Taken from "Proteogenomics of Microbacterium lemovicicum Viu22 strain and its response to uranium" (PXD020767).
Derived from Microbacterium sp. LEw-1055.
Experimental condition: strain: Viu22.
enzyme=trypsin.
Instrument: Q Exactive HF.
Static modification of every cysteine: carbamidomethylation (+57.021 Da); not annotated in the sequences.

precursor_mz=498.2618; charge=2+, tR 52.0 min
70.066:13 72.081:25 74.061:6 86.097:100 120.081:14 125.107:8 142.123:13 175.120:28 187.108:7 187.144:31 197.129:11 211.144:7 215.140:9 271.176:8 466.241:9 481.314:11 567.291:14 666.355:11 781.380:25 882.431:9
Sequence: LTDVTSGFR - 99%
Modifications: none | Formula: C43H70N12O15 | Precursor error: +0.7 ppm | Cleavages seen: 6 of 8 | Protein: Glycosyl transferase family 2 (MLI01_16980, A0A4Y4BAC8) | Observed mass: 994.509 Da | Order taken from the database: S6-F8
Marked peaks:
m/z 72.08: Imm-V
m/z 74.06: Imm-T
m/z 86.10: Imm-L/I
m/z 120.08: Imm-F
m/z 175.12: y1
m/z 187.14: a2
m/z 197.13: b2-H2O
m/z 215.14: b2
m/z 466.24: y4
m/z 567.29: y5
m/z 666.36: y6
m/z 781.38: y7
m/z 882.43: y8